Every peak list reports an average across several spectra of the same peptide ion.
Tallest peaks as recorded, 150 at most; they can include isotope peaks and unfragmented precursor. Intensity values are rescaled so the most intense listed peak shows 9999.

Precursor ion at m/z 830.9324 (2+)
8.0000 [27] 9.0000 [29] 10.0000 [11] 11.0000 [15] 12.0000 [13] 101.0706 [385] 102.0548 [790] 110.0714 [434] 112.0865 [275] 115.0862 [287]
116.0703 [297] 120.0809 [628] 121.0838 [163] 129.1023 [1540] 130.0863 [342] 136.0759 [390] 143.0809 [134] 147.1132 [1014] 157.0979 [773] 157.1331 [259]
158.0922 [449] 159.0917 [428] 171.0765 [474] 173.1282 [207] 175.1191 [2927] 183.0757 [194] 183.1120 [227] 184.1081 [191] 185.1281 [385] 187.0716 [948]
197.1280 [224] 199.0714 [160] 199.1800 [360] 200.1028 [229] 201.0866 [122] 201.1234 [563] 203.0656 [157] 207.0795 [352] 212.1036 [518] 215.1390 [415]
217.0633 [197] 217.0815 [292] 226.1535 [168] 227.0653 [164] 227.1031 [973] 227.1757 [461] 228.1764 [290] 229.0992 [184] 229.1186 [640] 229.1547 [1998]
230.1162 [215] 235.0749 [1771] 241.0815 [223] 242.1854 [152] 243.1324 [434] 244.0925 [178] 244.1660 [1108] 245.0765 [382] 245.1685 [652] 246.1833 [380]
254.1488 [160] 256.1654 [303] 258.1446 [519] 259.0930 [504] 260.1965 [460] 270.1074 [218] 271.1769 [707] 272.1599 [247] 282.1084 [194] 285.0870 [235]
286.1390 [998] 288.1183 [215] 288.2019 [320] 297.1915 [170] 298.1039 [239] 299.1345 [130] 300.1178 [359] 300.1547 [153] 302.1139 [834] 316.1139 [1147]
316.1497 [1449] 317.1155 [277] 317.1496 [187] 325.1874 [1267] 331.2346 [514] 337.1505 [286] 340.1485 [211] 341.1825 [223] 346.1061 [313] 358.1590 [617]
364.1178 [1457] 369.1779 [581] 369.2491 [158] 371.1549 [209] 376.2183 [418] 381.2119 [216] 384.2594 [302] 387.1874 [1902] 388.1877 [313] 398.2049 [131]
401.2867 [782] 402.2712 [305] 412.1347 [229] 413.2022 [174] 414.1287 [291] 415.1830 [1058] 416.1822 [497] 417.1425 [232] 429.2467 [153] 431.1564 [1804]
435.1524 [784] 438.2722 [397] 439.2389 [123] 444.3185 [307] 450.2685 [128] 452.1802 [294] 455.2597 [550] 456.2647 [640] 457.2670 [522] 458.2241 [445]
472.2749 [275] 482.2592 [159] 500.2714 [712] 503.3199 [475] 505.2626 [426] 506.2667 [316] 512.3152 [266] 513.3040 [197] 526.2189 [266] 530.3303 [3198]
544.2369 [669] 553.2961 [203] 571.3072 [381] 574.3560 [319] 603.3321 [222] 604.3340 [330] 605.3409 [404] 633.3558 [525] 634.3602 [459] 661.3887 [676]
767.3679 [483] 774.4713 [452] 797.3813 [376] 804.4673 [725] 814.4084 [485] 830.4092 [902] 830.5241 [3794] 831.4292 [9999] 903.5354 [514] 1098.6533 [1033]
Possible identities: {"M[Oxidation]SEAQPQVISATGVVK": "99%"}
Mods: oxidation on M1 | Molecular formula: C70H121N19O25S | Calculated monoisotopic mass: 1659.8502 Da | Share of listed intensity explained: 19% | Source protein: Cation efflux system protein CusF (cusF, P77214) | Taxon: Escherichia coli | Order taken from the database: M1-S2, P6-V8, G13-V14
Fragment assignments: 101.0706 -> Q immonium, 102.0548 -> E immonium, 129.1023 -> y1-H2O, 130.0863 -> y1-NH3, 147.1132 -> y1, 171.0765 -> b2-CH4SO, 207.0795 -> a2, 217.0633 -> b2-H2O, 229.1547 -> y2-NH3, 235.0749 -> b2, 246.1833 -> y2, 300.1178 -> b3-CH4SO, 346.1061 -> b3-H2O, 364.1178 -> b3, 371.1549 -> b4-CH4SO, 384.2594 -> y4-H2O, 402.2712 -> y4, 417.1425 -> b4-H2O, 435.1524 -> b4, 503.3199 -> y5, 574.3560 -> y6, 605.3409 -> y12-NH3^2, 661.3887 -> y7, 774.4713 -> y8, 1098.6533 -> y11

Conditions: Species of origin: Escherichia coli. The experiment used HCD for fragmentation.